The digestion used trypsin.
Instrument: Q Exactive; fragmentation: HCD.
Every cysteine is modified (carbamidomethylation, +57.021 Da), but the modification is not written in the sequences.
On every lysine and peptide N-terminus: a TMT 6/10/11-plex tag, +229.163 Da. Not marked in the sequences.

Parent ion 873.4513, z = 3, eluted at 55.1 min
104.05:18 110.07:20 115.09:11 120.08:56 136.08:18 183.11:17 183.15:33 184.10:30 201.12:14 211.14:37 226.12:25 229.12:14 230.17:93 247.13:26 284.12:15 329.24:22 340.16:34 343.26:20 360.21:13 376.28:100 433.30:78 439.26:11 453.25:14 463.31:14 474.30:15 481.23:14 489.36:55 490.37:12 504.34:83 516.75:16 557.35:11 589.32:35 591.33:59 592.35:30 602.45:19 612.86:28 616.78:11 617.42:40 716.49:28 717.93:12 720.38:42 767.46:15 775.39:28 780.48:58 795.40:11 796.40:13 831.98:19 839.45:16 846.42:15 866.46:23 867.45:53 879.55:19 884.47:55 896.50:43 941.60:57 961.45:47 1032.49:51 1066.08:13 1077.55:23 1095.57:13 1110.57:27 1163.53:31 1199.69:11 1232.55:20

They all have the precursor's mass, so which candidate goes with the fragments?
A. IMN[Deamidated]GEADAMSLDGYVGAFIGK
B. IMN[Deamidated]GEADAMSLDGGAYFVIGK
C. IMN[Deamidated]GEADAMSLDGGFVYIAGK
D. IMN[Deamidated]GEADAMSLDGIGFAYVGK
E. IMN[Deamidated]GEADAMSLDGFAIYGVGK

Answer C: IMN[Deamidated]GEADAMSLDGGFVYIAGK. Count of matched b and y ions: 10 for A, 10 for B, 14 for C, 10 for D and 10 for E.

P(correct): 99%
Marked peaks: y1 (376.28), tag ion (230.17), y3 (504.34), y2 (433.30), y5 (780.48), imm F (120.08), parent-H2O+++ (867.45), b8 (1032.49), b7 (961.45), y4 (617.42), b3 (589.32), b9 (1163.53), b5 (775.39), b1 (343.26), b10-H2O (1232.55), y6 (879.55), imm Y (136.08), imm M (104.05), SL-H2O internal (183.11), b2 (474.30), b6 (846.42), SL internal (201.12), LD internal (229.12)